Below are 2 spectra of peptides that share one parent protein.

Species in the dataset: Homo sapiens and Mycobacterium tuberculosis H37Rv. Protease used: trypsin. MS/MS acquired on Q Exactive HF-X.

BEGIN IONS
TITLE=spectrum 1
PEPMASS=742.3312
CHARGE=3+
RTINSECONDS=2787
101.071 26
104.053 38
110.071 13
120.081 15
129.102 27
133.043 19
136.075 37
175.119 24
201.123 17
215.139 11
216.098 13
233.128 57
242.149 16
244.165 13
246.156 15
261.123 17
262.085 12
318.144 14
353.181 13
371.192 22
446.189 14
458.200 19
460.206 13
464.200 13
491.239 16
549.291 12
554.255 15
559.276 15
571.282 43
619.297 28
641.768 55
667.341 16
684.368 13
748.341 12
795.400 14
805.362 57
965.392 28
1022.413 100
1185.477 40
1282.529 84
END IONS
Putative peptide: NTQNLLQMPYGC(cam)GEQNMAR (prob. 99%)
Peaks accounted for:
m/z 101.071: imm(Q)
m/z 104.053: imm(M)
m/z 133.043: imm(C(cam))
m/z 136.075: imm(Y)
m/z 175.119: y1
m/z 216.098: b2
m/z 233.128: PY-CO internal
m/z 242.149: LQ internal
m/z 246.156: y2
m/z 261.123: PY internal
m/z 318.144: PYG internal
m/z 458.200: b4
m/z 491.239: y4
m/z 554.255: b5-NH3
m/z 571.282: b5
m/z 619.297: y5
m/z 641.768: y11++
m/z 667.341: b6-NH3
m/z 684.368: b6
m/z 748.341: y6
m/z 795.400: b7-NH3
m/z 805.362: y7
m/z 965.392: y8
m/z 1022.413: y9
m/z 1185.477: y10
m/z 1282.529: y11

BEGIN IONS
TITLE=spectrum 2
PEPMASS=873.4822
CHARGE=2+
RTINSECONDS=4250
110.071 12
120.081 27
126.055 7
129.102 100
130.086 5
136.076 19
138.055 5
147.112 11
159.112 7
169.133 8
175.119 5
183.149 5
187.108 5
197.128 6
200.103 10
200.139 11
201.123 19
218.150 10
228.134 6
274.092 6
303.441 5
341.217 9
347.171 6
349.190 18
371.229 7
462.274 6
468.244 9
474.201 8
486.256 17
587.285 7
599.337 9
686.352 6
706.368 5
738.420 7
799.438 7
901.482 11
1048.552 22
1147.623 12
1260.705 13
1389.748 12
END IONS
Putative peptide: DLKELVFYYLIMAK (prob. 99%)
Peaks accounted for:
m/z 120.081: imm(F)
m/z 129.102: y1-H2O
m/z 130.086: y1-NH3
m/z 136.076: imm(Y)
m/z 147.112: y1
m/z 200.139: y2-H2O
m/z 201.123: a2
m/z 218.150: y2
m/z 349.190: y3
m/z 371.229: LKE internal
m/z 462.274: y4
m/z 468.244: b4-H2O
m/z 474.201: FYY internal
m/z 486.256: b4
m/z 587.285: FYYL internal
m/z 599.337: b5
m/z 738.420: y6
m/z 901.482: y7
m/z 1048.552: y8
m/z 1147.623: y9
m/z 1260.705: y10
m/z 1389.748: y11

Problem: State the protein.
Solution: Alpha-2-macroglobulin (A2M, Q7SIH1, Bos taurus).